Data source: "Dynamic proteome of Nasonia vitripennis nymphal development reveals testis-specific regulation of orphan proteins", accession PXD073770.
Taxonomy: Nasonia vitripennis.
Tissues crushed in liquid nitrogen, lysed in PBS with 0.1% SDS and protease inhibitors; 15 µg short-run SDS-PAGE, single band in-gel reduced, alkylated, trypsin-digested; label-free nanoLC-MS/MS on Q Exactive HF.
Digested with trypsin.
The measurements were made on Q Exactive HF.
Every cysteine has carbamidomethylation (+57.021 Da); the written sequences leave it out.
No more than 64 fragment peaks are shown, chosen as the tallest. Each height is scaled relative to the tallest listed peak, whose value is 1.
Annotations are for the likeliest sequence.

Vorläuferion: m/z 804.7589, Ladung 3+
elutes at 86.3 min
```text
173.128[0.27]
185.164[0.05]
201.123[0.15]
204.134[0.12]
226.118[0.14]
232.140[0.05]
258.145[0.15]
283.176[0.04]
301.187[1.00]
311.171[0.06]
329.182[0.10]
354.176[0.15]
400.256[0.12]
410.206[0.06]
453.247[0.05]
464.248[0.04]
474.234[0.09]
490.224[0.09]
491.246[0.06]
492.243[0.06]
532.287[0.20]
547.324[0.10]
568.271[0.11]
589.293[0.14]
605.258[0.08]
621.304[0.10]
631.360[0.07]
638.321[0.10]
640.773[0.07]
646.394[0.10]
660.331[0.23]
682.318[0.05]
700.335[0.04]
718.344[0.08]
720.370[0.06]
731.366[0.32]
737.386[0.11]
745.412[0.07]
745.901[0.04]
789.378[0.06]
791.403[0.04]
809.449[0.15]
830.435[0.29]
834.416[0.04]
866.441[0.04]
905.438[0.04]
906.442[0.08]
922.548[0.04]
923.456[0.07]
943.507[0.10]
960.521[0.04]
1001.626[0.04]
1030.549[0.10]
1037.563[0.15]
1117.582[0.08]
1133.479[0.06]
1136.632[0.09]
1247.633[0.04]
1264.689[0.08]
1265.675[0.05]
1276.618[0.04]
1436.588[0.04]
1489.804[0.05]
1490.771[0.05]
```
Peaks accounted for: y2 = 204.134, y3 = 301.187, y4 = 400.256, y5 = 547.324, y6 = 646.394, y7 = 809.449, y8 = 922.548, y9 = 1037.563, y10 = 1136.632, y11 = 1264.689, y13 = 1489.804, y13²⁺ = 745.412, b2 = 201.123, b3 = 258.145, b4 = 329.182, b5 = 492.243, b9 = 923.456, b12 = 1276.618, y3-H2O = 283.176, b4-H2O = 311.171, b5-H2O = 474.234, b6-H2O = 621.304, b7-H2O = 720.370, b8-H2O = 791.403, b9-NH3 = 906.442, a2 = 173.128, a5 = 464.248, internal-PQ = 226.118, internal-PQQ = 354.176, internal-YFV = 410.206, internal-PQQV = 453.247, internal-VDLY = 491.246, internal-PQQVD = 568.271
Sequence: SLGAYFVANPQQVDLYVFVPGK 0.99
Elemental formula: C115H170N26O31
Precursor mass error: +1.0 ppm
Cleavages seen: 15 of 21